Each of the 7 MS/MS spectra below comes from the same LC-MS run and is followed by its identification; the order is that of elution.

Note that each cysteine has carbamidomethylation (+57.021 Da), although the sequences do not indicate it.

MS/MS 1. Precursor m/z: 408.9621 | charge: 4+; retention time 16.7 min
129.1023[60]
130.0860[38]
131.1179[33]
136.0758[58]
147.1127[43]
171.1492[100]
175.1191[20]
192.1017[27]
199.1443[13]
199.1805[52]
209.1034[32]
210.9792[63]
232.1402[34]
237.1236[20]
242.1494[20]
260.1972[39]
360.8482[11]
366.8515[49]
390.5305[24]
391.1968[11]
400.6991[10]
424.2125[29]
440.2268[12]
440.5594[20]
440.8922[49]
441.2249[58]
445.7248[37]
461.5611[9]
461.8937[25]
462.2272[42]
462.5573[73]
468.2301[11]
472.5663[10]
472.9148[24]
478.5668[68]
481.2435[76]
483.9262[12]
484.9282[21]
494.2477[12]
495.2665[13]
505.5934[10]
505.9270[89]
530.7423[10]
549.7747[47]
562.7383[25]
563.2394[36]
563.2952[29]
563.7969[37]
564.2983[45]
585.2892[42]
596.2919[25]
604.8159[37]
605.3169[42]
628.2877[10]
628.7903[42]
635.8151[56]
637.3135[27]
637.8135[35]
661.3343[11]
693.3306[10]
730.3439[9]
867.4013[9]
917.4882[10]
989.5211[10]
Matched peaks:
m/z 175.12: y1 +R
m/z 232.14: y2 +G
m/z 445.72: y9^2
m/z 481.24: y10^2 +A
m/z 549.77: y11^2 +H
m/z 366.85: y11^3
m/z 585.29: y12^2 +A
m/z 390.53: y12^3
m/z 635.82: y13^2 +T
m/z 424.21: y13^3
m/z 478.57: y14^3 +Y
m/z 199.14: b2 +VV
m/z 171.15: a2
m/z 136.08: Y immonium
Rank 1: VVYTAHATATGGRDGR via the M+1 peak
Confidence: very strong
Modifications: none
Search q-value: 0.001

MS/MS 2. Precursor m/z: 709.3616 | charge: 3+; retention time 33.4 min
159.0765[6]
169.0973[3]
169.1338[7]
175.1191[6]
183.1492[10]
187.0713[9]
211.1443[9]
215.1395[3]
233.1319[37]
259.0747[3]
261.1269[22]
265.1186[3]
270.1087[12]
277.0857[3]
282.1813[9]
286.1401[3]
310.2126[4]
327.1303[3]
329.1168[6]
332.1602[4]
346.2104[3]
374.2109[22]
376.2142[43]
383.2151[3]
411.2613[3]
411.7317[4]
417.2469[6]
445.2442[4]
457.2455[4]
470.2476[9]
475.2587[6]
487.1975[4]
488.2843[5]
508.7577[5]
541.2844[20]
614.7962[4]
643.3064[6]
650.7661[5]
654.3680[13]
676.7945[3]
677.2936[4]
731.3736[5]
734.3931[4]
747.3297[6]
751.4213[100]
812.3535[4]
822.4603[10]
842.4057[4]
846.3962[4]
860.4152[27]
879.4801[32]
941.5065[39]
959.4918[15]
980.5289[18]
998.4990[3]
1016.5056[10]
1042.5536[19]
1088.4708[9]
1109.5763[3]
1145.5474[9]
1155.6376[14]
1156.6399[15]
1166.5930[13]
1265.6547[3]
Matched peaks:
m/z 175.12: y1 +R
m/z 383.22: y3 +HA
m/z 470.25: y4 +S
m/z 541.28: y5 +A
m/z 654.37: y6 +L
m/z 751.42: y7 +P
m/z 376.21: y7^2
m/z 822.46: y8 +A
m/z 411.73: y8^2
m/z 879.48: y9 +G
m/z 980.53: y10 +T
m/z 1109.58: y11 +E
m/z 1166.59: y12 +G
m/z 1265.65: y13 +V
m/z 211.14: b2 +LP
m/z 282.18: b3 +A
m/z 445.24: b4 +Y
m/z 731.37: b8
m/z 860.42: b9 +E
m/z 959.49: b10 +V
m/z 1016.51: b11 +G
m/z 1145.55: b12 +E
m/z 734.39: y7-NH3
m/z 842.41: b9-H2O
m/z 998.50: b11-H2O
m/z 183.15: a2
m/z 417.25: a4
m/z 159.08: internal GT
m/z 169.10: internal PA
m/z 187.07: internal GE
m/z 286.14: internal EVG
m/z 332.16: internal PAY
Rank 1: LPAYGGTAEVGETGAPLASHAR via the M+1 peak
Confidence: very strong
Modifications: none
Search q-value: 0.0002

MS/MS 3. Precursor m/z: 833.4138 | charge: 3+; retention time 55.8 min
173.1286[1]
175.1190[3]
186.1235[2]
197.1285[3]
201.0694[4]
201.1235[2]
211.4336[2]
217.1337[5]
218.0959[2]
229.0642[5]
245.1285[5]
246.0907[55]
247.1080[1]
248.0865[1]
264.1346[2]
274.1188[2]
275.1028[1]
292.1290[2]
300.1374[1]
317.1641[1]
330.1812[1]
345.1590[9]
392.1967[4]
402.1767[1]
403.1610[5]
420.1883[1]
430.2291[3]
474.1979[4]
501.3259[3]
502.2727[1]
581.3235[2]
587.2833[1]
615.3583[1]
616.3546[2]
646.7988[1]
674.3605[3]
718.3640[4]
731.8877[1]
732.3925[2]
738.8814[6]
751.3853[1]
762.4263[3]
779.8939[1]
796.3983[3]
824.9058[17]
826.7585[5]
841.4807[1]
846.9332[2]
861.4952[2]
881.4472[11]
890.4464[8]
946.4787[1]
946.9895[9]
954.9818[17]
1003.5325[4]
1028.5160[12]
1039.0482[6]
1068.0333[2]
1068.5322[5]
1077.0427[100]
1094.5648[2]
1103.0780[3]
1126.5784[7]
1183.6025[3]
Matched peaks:
m/z 175.12: y1 +R
m/z 502.27: y4 +QQA
m/z 615.36: y5 +L
m/z 762.43: y6 +F
m/z 861.50: y7 +V
m/z 674.36: y11^2
m/z 738.88: y12^2 +E
m/z 796.40: y13^2 +D
m/z 824.91: y14^2 +G
m/z 881.45: y15^2 +L
m/z 954.98: y16^2 +F
m/z 1028.52: y17^2 +F
m/z 1077.04: y18^2 +P
m/z 718.36: y18^3
m/z 1126.58: y19^2 +V
m/z 751.39: y19^3
m/z 1183.60: y20^2 +N
m/z 246.09: b2 +MN
m/z 345.16: b3 +V
m/z 1068.03: y18-H2O^2
m/z 1068.53: y18-NH3^2
m/z 229.06: b2-NH3
m/z 218.10: a2
m/z 317.16: a3
m/z 197.13: internal VP
m/z 217.13: internal PF-CO
m/z 245.13: internal PF
m/z 392.20: internal PFF
Rank 1: MNVPFFLGDESRNEVFLQQAR via the M+1 peak
Confidence: very strong
Modifications: none
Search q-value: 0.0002

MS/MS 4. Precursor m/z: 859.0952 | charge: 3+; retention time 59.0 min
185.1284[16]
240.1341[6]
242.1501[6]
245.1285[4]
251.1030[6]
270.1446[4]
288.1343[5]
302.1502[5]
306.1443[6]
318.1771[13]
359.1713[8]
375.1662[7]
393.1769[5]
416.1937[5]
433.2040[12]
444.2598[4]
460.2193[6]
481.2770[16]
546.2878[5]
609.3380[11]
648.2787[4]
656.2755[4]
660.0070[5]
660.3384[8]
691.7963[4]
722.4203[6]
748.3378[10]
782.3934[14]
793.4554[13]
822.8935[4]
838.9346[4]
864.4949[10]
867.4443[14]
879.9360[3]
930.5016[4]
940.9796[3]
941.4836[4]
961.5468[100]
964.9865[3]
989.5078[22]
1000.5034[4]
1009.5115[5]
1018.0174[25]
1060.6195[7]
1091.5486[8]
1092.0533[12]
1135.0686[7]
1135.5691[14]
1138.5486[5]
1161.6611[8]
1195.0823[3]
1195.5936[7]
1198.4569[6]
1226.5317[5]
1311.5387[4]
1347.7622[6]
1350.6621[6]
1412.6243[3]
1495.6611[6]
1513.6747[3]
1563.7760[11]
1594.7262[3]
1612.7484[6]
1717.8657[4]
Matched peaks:
m/z 609.34: y5
m/z 722.42: y6 +I
m/z 793.46: y7 +A
m/z 864.49: y8 +A
m/z 961.55: y9 +P
m/z 481.28: y9^2
m/z 1060.62: y10 +V
m/z 1161.66: y11 +T
m/z 1347.76: y13 +SV
m/z 1138.55: y22^2
m/z 1195.08: y23^2 +I
m/z 185.13: b2 +IA
m/z 1226.53: b12
m/z 1412.62: b14 +SV
m/z 1513.67: b15 +T
m/z 1612.75: b16 +V
m/z 648.28: b13-H2O^2
m/z 1495.66: b15-H2O
m/z 748.34: b15-H2O^2
m/z 1594.73: b16-H2O
m/z 240.13: internal PAA
m/z 1195.59: y23^2+i
Rank 1: IAIDCMGGDHGVSVTVPAAISFLSR via the M+2 peak
Confidence: strong
Modifications: only the fixed ones
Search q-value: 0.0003

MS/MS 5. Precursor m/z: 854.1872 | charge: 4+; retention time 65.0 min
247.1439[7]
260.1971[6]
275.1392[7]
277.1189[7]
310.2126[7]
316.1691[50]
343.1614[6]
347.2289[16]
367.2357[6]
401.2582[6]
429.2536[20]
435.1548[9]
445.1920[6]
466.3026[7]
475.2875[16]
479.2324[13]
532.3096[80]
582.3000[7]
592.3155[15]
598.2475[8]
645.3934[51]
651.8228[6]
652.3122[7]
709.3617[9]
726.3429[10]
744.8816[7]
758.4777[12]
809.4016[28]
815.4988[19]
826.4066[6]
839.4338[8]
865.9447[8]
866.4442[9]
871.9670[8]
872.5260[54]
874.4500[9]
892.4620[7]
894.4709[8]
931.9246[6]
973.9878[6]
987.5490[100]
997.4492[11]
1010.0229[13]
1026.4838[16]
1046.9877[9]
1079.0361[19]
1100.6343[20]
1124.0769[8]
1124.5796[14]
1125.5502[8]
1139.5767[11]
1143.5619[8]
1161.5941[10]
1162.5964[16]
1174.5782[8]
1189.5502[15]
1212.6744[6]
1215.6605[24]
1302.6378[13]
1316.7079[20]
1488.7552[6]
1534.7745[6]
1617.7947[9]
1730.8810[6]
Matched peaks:
m/z 260.20: y2 +LK
m/z 347.23: y3 +S
m/z 475.29: y5 +GA
m/z 532.31: y6 +G
m/z 645.39: y7 +I
m/z 758.48: y8 +L
m/z 815.50: y9 +G
m/z 872.53: y10 +G
m/z 987.55: y11 +D
m/z 1100.63: y12 +I
m/z 1215.66: y13 +D
m/z 1316.71: y14 +T
m/z 1534.77: y16 +SM
m/z 316.17: b3 +MAI
m/z 429.25: b4 +L
m/z 592.32: b5 +Y
m/z 892.46: b9
m/z 709.36: b14^2
m/z 1488.76: b15 +A
m/z 744.88: b15^2
m/z 1617.79: b16 +E
m/z 809.40: b16^2
m/z 1730.88: b17 +L
m/z 865.94: b17^2
m/z 874.45: b9-H2O
m/z 973.99: b19-H2O^2
m/z 401.26: a4
m/z 343.16: internal IDGG
m/z 435.15: internal SMTD
m/z 445.19: internal TDID
m/z 479.23: internal LFSM
m/z 598.25: internal PDNAAE
m/z 866.44: b17^2+i
Rank 1: MAILYGGSVKPDNAAELFSMTDIDGGLIGGASLK via the M+2 peak
Confidence: very strong
Modifications: none
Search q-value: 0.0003

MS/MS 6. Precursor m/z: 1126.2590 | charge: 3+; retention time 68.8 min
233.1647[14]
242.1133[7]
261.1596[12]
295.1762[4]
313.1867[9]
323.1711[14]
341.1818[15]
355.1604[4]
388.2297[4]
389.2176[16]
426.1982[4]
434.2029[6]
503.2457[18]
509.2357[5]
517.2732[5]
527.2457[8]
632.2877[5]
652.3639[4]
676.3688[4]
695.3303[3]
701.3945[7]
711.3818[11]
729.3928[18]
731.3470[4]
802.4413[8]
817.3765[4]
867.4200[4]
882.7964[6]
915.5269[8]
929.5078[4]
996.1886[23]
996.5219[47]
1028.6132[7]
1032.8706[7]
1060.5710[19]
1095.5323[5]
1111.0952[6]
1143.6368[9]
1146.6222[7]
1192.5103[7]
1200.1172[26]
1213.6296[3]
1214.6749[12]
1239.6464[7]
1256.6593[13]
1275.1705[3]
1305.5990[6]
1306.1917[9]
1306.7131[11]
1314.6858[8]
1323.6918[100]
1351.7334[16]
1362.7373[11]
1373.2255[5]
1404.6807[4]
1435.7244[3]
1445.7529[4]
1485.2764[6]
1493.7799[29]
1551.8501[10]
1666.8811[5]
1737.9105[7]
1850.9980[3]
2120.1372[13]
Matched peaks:
m/z 388.23: y3 +VNR
m/z 517.27: y4 +E
m/z 701.39: y6 +AL
m/z 802.44: y7 +T
m/z 915.53: y8 +L
m/z 1028.61: y9 +I
m/z 1143.64: y10 +D
m/z 1214.67: y11 +A
m/z 1351.73: y12 +H
m/z 676.37: y12^2
m/z 1551.85: y14 +SI
m/z 1666.88: y15 +D
m/z 1737.91: y16 +A
m/z 1851.00: y17 +L
m/z 2120.14: y20 +PAT
m/z 1060.57: y20^2
m/z 1111.10: y21^2 +T
m/z 1146.62: y22^2 +A
m/z 1239.65: y24^2 +GE
m/z 1275.17: y25^2 +A
m/z 1323.69: y26^2 +P
m/z 1493.78: y30^2
m/z 996.19: y30^3
m/z 261.16: b2 +FL
m/z 389.22: b3 +Q
m/z 729.39: b7
m/z 1314.69: y26-H2O^2
m/z 711.38: b7-H2O
m/z 1485.28: b30-H2O^2
m/z 233.16: a2
m/z 242.11: internal PGS
m/z 341.18: internal PGSV
m/z 355.16: internal PAGE
m/z 426.20: internal PAGEA
m/z 527.25: internal PAGEAT
m/z 996.52: y30^3+i
Rank 1: FLQPGSVPAGEATPATLADSIHADILTALEVNR via the M+2 peak
Confidence: very strong
Modifications: none
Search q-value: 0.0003

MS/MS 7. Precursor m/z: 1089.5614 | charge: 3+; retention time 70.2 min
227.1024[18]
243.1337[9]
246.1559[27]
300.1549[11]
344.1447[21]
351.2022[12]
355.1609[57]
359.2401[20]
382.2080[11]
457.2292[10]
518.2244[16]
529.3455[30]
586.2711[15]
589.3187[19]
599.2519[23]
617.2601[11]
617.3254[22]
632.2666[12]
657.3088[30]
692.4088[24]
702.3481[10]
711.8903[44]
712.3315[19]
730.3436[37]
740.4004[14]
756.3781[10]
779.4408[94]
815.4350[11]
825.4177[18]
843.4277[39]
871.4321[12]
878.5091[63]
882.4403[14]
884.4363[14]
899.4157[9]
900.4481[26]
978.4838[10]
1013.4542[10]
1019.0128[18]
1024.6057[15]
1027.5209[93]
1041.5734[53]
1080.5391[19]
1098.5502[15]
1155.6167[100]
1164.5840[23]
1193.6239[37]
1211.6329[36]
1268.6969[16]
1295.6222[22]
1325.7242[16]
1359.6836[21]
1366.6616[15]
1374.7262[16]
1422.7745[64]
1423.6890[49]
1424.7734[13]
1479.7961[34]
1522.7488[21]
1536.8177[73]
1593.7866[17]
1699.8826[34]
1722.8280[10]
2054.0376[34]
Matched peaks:
m/z 246.16: y2 +AR
m/z 359.24: y3 +I
m/z 529.35: y5 +GL
m/z 692.41: y6 +Y
m/z 779.44: y7 +S
m/z 878.51: y8 +V
m/z 1041.57: y9 +Y
m/z 1155.62: y10 +N
m/z 1268.70: y11 +L
m/z 1325.72: y12 +G
m/z 1422.77: y13 +P
m/z 711.89: y13^2
m/z 1479.80: y14 +G
m/z 740.40: y14^2
m/z 1536.82: y15 +G
m/z 1699.88: y16 +Y
m/z 2054.04: y19 +PEQ
m/z 1027.52: y19^2
m/z 617.26: b6
m/z 730.34: b7 +L
m/z 843.43: b8 +L
m/z 900.45: b9 +G
m/z 1098.55: b11 +PT
m/z 1211.63: b12 +I
m/z 1019.01: y19-NH3^2
m/z 599.25: b6-H2O
m/z 712.33: b7-H2O
m/z 825.42: b8-H2O
m/z 882.44: b9-H2O
m/z 1080.54: b11-H2O
m/z 1193.62: b12-H2O
m/z 702.35: a7
m/z 815.44: a8
m/z 227.10: internal PE
m/z 243.13: internal EL
m/z 300.15: internal GEL
m/z 355.16: internal PEQ
m/z 382.21: internal PGLN
m/z 518.22: internal PEQY
m/z 632.27: internal PEQYGG
Rank 1: EMGELGLLGPTIPEQYGGPGLNYVSYGLIAR via the M+2 peak
Confidence: very strong
Modifications: none
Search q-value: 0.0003

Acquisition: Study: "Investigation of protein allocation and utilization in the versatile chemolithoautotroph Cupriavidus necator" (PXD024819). The analysed material came from Cupriavidus necator H16. Experimental condition: strain: H16 (DSM 428); genome: GCA_000009285.2; material: whole cells; setting: chemostat steady state; medium: minimal medium, ammonium limitation (fructose carbon source); dilution rate: 0.25 per hour. Proteolytic enzyme: trypsin. Instrument used: Q Exactive HF. Fragmentation used: HCD.